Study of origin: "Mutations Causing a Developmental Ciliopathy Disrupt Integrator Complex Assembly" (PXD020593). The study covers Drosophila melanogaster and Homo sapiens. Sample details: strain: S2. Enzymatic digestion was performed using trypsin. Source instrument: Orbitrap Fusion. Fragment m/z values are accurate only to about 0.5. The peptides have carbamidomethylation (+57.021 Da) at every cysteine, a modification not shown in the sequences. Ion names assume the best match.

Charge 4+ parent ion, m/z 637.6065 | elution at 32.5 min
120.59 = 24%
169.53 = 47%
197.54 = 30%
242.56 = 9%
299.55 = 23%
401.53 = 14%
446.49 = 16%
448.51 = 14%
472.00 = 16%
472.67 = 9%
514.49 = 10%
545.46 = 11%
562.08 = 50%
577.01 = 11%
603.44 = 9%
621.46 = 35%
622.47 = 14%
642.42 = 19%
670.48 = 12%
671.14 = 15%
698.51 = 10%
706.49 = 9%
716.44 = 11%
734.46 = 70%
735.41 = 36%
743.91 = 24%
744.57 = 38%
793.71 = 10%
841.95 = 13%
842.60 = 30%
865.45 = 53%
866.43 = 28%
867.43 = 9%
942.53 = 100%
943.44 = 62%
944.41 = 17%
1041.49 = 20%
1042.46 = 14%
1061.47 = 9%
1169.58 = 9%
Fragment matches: 448.51 [y4+]; 698.51 [y6+]; 942.53 [y8+]; 472.00 [y8++]; 1041.49 [y9+]; 1169.58 [y10+]; 670.48 [y12++]; 743.91 [y13++]; 793.71 [y14++]; 841.95 [y15++]; 562.08 [y15+++]; 621.46 [b5+]; 734.46 [b6+]; 865.45 [b7+]; 1061.47 [b9+]; 603.44 [b5-H2O+]; 716.44 [b6-H2O+]; 706.49 [a6+]; 622.47 [b5+ iso1]; 735.41 [b6+ iso1]; 866.43 [b7+ iso1]; 943.44 [y8+ iso1]; 1042.46 [y9+ iso1]
Peptide: KYETVIMPVFGIQVPFHISTIK
Estimated confidence: 0.99
Mods: none | Molecular formula: C122H191N27O30S | Monoisotopic mass: 2546.3971 Da | Mass error: -0.1 ppm | Intensity explained: 65% | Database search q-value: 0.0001 | Precursor neutral mass: 2546.397 Da